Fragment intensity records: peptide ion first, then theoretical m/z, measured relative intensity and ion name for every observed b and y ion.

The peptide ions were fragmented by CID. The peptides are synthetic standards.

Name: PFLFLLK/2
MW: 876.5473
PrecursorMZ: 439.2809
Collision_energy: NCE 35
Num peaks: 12
147.113 5 y1
245.128 29 b2
260.197 5 y2
260.678 2 y4^2+
358.213 9 b3
373.281 4 y3
505.281 5 b4
520.349 20 y4
618.365 14 b5
633.433 100 y5
731.449 9 b6
780.502 40 y6

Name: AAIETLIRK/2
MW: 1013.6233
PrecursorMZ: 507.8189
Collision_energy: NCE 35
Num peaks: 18
147.113 2 y1
256.166 11 b3
303.214 13 y2
315.719 3 y5^2+
380.240 12 y6^2+
385.208 10 b4
416.298 23 y3
434.766 4 b8^2+
436.782 100 y7^2+
472.300 43 y8^2+
486.256 19 b5
529.382 21 y4
599.340 7 b6
630.430 63 y5
712.424 2 b7
759.472 53 y6
868.525 18 b8
872.556 11 y7

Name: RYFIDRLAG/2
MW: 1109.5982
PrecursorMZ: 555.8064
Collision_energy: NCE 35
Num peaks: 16
260.160 2 y3
320.172 3 b2
396.224 3 y7^2+
416.262 100 y4
426.230 53 b6^2+
467.240 13 b3
477.756 3 y8^2+
482.772 17 b7^2+
518.290 34 b8^2+
531.289 8 y5
580.324 19 b4
644.373 7 y6
695.351 97 b5
791.441 26 y7
954.504 39 y8
964.536 3 b7

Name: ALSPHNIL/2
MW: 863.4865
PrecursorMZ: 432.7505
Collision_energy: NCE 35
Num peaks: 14
132.102 4 y1
185.128 32 b2
245.186 4 y2
272.160 11 b3
340.690 13 y6^2+
359.229 1 y3
367.203 15 b7^2+
369.213 2 b4
397.232 11 y7^2+
496.288 7 y4
593.341 19 y5
620.315 5 b6
680.373 100 y6
733.399 17 b7

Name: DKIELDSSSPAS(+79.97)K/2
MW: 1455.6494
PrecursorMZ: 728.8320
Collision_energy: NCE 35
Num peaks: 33
244.129 12 b2
314.111 3 y2
328.636 2 y6^2+
357.213 15 b3
372.152 4 y7^2+
385.148 7 y3
401.203 6 b7^2+
429.666 3 y8^2+
444.719 4 b8^2+
482.201 22 y4
486.256 20 b4
488.235 4 b9^2+
536.761 5 b10^2+
550.729 3 y10^2+
569.233 14 y5
572.280 6 b11^2+
599.340 26 b5
607.271 4 y11^2+
655.779 4 b12^2+
656.265 11 y6
671.319 100 y12^2+
714.367 34 b6
743.297 17 y7
801.399 4 b7
858.324 13 y8
888.431 10 b8
971.408 10 y9
975.463 24 b9
1072.516 2 b10
1100.451 12 y10
1143.553 6 b11
1213.535 13 y11
1310.551 2 b12

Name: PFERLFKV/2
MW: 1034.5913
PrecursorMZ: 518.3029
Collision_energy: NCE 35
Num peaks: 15
245.128 5 b2
246.181 5 y2
374.171 3 b3
393.250 2 y3
395.716 3 b6^2+
459.763 100 b7^2+
469.777 13 y7^2+
506.334 1 y4
530.272 2 b4
643.356 5 b5
662.435 4 y5
790.425 27 b6
791.477 21 y6
918.520 2 b7
938.546 4 y7

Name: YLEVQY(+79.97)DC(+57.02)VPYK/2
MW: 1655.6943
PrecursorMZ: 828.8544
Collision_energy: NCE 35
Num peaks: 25
277.155 14 b2
310.176 6 y2
391.181 3 y6^2+
406.197 35 b3
407.229 97 y3
505.266 18 b4
506.297 12 y4
512.696 1 y7^2+
576.725 18 y8^2+
626.259 14 y9^2+
633.324 11 b5
666.328 16 y5
690.781 17 y10^2+
747.323 9 y11^2+
781.355 31 y6
876.354 11 b6
991.381 8 b7
1024.385 89 y7
1151.411 10 b8
1152.443 82 y8
1250.480 82 b9
1251.512 100 y9
1347.533 2 b10
1380.554 15 y10
1510.596 7 b11

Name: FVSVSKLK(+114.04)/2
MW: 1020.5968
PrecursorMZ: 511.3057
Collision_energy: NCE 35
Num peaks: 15
247.144 30 b2
261.156 11 y1
334.176 6 b3
374.240 5 y2
388.237 8 y6^2+
433.245 4 b4
437.771 3 y7^2+
502.335 100 y3
520.277 2 b5
589.367 27 y4
648.372 3 b6
688.435 8 y5
761.456 11 b7
775.467 81 y6
874.536 5 y7

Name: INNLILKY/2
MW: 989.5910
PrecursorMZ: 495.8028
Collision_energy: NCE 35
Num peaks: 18
182.081 95 y1
228.134 34 b2
268.676 12 y4^2+
310.176 83 y2
325.218 4 y5^2+
342.177 17 b3
382.239 26 y6^2+
405.266 100 b7^2+
423.260 58 y3
439.261 84 y7^2+
455.261 43 b4
536.344 57 y4
568.345 50 b5
649.428 18 y5
681.429 63 b6
763.471 63 y6
809.524 97 b7
877.514 22 y7

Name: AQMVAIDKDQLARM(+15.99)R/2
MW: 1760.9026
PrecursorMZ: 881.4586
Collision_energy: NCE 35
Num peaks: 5
517.282 38 y8^2+
729.360 12 b7
790.435 62 y6
972.482 100 b9
1033.557 25 y8

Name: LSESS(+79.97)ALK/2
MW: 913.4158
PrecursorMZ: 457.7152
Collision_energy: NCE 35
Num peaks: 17
147.113 21 y1
201.123 58 b2
249.620 7 y4^2+
260.197 21 y2
293.136 19 y5^2+
330.166 11 b3
331.234 12 y3
357.657 26 y6^2+
401.173 28 y7^2+
417.198 13 b4
498.232 6 y4
584.196 7 b5
585.264 49 y5
655.233 19 b6
714.307 78 y6
768.318 21 b7
801.339 100 y7